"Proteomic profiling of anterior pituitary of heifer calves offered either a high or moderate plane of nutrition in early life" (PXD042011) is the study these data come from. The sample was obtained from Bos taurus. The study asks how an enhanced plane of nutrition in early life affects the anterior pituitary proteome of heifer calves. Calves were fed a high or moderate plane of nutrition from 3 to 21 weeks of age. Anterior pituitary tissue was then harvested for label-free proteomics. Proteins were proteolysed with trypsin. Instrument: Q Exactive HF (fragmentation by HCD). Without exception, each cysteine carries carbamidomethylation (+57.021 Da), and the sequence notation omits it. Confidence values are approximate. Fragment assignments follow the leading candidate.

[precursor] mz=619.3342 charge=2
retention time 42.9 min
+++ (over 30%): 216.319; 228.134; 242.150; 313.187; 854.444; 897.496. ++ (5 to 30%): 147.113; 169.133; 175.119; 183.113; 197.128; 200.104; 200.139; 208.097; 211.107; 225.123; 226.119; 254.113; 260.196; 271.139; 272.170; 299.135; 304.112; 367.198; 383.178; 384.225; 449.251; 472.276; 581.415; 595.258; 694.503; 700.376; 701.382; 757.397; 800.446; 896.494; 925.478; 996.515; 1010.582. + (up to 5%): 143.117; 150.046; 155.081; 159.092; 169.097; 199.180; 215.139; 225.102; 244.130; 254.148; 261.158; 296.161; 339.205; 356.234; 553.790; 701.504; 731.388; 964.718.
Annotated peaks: {"y1": 147.113, "y2": 260.196, "y4": 472.276, "y6": 700.376, "y7": 757.397, "y8": 854.444, "y9": 925.478, "y10": 996.515, "b2": 242.150, "b3": 313.187, "b4": 384.225, "y11-H2O²⁺": 553.790, "b2-NH3": 225.123, "b3-NH3": 296.161, "b4-NH3": 367.198, "internal PG": 155.081, "internal AP": 169.097, "internal QA": 200.104, "internal APG": 226.119, "internal QAA": 271.139, "internal PGPMPD": 595.258}
Candidate sequences:
#1 LQAAPGPMPDLK, 0.99
Mods: none | Chemical formula: C55H92N14O16S | Calculated mass: 1236.6536 Da | Error: +0.2 ppm | Taxon: Bos taurus | Order not shown by the fragments: L1-Q2, P7-M8, P9-D10